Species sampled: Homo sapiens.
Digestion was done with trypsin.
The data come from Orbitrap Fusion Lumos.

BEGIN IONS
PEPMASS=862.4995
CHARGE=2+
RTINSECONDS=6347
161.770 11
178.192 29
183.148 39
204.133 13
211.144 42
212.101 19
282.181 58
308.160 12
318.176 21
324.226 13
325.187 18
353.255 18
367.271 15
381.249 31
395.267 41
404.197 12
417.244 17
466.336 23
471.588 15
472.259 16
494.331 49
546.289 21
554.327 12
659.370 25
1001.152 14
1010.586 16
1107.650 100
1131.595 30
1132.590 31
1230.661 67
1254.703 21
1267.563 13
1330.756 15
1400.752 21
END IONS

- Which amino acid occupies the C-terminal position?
  K, that is, lysine.

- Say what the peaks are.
  a2: 183.148
y2: 204.133
b2: 211.144
internal-PLA: 282.181
y3: 318.176
b3: 324.226
a4: 367.271
internal-PLAV: 381.249
b4: 395.267
y4: 417.244
a5: 466.336
b5: 494.331
y5: 546.289
y6: 659.370
y11: 1131.595
y11 iso1: 1132.590
y12: 1230.661

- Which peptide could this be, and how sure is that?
  * LPLAVVGSNTIIEVNGK: firm, 99%

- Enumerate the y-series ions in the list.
  y2, y3, y4, y5, y6, y11 and y12.